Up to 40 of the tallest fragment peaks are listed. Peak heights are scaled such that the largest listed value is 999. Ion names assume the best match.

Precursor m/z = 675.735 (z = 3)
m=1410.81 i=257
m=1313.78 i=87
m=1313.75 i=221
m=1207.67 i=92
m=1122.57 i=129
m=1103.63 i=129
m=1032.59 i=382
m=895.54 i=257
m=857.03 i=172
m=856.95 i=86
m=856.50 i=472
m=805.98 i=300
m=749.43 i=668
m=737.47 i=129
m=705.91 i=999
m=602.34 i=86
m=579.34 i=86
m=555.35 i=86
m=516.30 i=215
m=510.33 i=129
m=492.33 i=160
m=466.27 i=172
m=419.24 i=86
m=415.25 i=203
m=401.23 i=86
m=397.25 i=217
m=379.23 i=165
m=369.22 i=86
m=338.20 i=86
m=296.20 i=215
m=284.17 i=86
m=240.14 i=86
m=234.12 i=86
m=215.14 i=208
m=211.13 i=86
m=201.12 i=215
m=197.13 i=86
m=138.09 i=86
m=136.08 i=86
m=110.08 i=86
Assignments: 197.13 -> b2-18, 215.14 -> b2, 296.20 -> b3-18, 397.25 -> b4-18, 415.25 -> b4, 419.24 -> internal-PLAH, 510.33 -> b5-18, 705.91 -> y14^2, 737.47 -> y7, 749.43 -> y15^2, 805.98 -> y16^2, 856.50 -> y17^2, 895.54 -> y9, 1032.59 -> y10, 1103.63 -> y11, 1313.78 -> y13, 1410.81 -> y14
Likeliest peptide: LTVTISPPLAHTGPGPVLVR (confidence 99%)
Modified residues: none | Monoisotopic mass: 2024.1782 Da | Intensity explained: 64% | Cleavages seen: 10 of 19 | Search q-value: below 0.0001

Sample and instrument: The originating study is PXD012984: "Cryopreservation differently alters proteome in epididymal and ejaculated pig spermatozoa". In terms of species, the sample is from Sus scrofa domesticus. Experimental condition: material: spermatozoa. Digest: trypsin. Instrument = TripleTOF 5600.